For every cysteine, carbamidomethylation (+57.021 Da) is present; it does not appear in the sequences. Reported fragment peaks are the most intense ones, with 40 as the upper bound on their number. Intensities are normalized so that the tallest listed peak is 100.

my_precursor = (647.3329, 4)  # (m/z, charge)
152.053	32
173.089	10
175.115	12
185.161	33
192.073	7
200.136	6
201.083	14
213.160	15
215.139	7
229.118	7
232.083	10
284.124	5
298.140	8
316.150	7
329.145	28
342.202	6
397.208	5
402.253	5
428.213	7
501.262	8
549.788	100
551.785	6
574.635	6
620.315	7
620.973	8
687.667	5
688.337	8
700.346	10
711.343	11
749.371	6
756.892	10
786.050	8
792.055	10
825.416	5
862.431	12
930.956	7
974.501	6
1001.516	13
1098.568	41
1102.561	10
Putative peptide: LVEIAAEHGADAVAHGATGKGNDQVR, 0.90
Mods: none
Mass error: +3.0 ppm
From protein: Argininosuccinate synthase (argG, Q5LWG3)
Protein positions: 105-130
Neutral mass: 2585.302 Da
Ion assignments:
mz,ion
213.16,b2+
862.43,y18++
711.34,y22+++
1102.56,y11+
792.06,y24+++
688.34,y6+
620.97,y19+++
930.96,y19++
620.32,y12++
974.50,y9+
551.79,y11++
342.20,b3+
687.67,y21+++

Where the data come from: Organisms in this study: Alteromonas macleodii and Ruegeria pomeroyi DSS-3. Sample conditions: strain: DSS-3; material: cells; medium: glucose + acetate. The digest was prepared with trypsin. Instrument used: Orbitrap Fusion.